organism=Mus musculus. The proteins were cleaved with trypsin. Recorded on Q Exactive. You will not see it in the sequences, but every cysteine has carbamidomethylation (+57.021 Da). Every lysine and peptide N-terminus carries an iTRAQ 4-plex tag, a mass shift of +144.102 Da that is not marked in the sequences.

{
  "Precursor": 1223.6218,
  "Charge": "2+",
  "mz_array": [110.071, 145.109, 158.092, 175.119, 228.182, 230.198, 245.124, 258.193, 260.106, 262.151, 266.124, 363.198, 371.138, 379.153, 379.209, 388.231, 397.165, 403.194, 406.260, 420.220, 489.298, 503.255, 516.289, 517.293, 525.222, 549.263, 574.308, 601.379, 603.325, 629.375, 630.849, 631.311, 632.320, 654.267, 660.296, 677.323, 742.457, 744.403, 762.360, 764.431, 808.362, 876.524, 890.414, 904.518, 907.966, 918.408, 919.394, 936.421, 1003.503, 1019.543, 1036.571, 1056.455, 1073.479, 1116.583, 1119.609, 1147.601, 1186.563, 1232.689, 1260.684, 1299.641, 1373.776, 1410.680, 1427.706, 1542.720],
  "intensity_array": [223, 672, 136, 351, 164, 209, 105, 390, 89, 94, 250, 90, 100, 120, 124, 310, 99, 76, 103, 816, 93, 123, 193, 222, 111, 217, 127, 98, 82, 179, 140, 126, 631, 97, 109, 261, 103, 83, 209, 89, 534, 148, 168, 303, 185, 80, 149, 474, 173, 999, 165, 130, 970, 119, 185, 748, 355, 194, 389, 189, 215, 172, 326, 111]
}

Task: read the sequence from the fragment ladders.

Neutral precursor mass: 2445.229 Da, from m/z 1223.6218 at charge 2+.

y series (read from the C-terminus; start 19.018, water plus a proton):
y1 175.119: +156.101 = R
y2 262.151: +87.032 = S
y3 363.198: +101.047 = T
y4 420.220: +57.022 = G
y5 549.263: +129.043 = E
y6 677.323: +128.060 = Q
y7 808.362: +131.039 = M
y8 936.421: +128.059 = Q
y9 1073.479: +137.058 = H
y10 1186.563: +113.084 = L/I
y11 1299.641: +113.078 = L/I
y12 1427.706: +128.065 = Q
y13 1542.720: +115.014 = D
The gap from the last y ion to the whole peptide (MH+) is 903.52, which corresponds to a gap of unknown composition

Starting from a proton (1.007), the b series reads from the N-terminus:
b1 258.193: +257.186 = L/I with the terminal +144.10
b3 517.293: +259.100 = possibly C(+57.02) + V, or M + Q (order not shown)
b4 632.320: +115.027 = D
b5 904.518: +272.198 = K(+144.10)
b6 1019.543: +115.025 = D
b7 1147.601: +128.058 = Q
b8 1260.684: +113.083 = L/I
b9 1373.776: +113.092 = L/I

Together the steps give L<259.100>DKDQLLHQMQEGTSR, with each open stretch written as its mass. L stands for leucine or isoleucine, which have the same mass.

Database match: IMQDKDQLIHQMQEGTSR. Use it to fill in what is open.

259.100 Da is MQ, whose residues add up to 259.099.
Calculated mass 2445.235 Da; observed 2445.229 Da.

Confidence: 99%
Annotated peaks:
| m/z | ion |
|---|---|
| 175.12 | y_1 |
| 262.15 | y_2 |
| 363.20 | y_3 |
| 420.22 | y_4 |
| 549.26 | y_5 |
| 677.32 | y_6 |
| 808.36 | y_7 |
| 936.42 | y_8 |
| 1073.48 | y_9 |
| 1186.56 | y_10 |
| 1299.64 | y_11 |
| 1427.71 | y_12 |
| 1542.72 | y_13 |
| 907.97 | y_14(2+) |
| 258.19 | b_1 |
| 517.29 | b_3 |
| 632.32 | b_4 |
| 904.52 | b_5 |
| 1019.54 | b_6 |
| 1147.60 | b_7 |
| 1260.68 | b_8 |
| 1373.78 | b_9 |
| 158.09 | y_1-NH3 |
| 245.12 | y_2-NH3 |
| 403.19 | y_4-NH3 |
| 660.30 | y_6-NH3 |
| 918.41 | y_8-H2O |
| 919.39 | y_8-NH3 |
| 1056.46 | y_9-NH3 |
| 1410.68 | y_12-NH3 |
| 230.20 | a_1 |
| 489.30 | a_3 |
| 876.52 | a_5 |
| 1119.61 | a_7 |
| 1232.69 | a_8 |
| 260.11 | internal MQ |
| 266.12 | internal HQ |
| 379.21 | internal IHQ |
| 388.23 | internal DK |
| 397.17 | internal HQM |
| 503.26 | internal DKD |
| 516.29 | internal QDK |
| 525.22 | internal HQMQ |
| 629.38 | internal KDQL |
| 110.07 | imm. H |
| 145.11 | intact tag |